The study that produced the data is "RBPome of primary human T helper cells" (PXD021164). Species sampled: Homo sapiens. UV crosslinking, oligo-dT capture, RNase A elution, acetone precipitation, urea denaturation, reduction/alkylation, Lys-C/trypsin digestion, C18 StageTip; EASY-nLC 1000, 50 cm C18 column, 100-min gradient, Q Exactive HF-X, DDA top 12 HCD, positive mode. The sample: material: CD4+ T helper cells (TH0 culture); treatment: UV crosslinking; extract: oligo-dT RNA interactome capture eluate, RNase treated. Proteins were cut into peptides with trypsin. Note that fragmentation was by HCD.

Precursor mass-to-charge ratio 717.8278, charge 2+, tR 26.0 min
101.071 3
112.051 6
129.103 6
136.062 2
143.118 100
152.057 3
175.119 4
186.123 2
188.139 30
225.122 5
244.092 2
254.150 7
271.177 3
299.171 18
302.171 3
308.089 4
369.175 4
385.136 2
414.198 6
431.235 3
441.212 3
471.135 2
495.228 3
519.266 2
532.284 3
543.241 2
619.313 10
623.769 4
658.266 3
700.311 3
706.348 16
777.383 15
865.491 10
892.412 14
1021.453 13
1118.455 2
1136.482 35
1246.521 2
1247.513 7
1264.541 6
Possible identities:
  [Carbamidomethyl]-LQDEDASSTQQR | 75%
  other | 25%
Precursor neutral mass: 1433.641 Da
Interpreted peaks:
101.071  Imm-Q
143.118  a1
175.119  y1
244.092  internal-QD
271.177  a2
299.171  b2
414.198  b3
431.235  y3
532.284  y4
543.241  b4
619.313  y5
623.769  y11-H2O 2+
658.266  b5
706.348  y6
777.383  y7
892.412  y8
1021.453  y9
1136.482  y10
1246.521  y11-H2O
1247.513  y11-NH3
1264.541  y11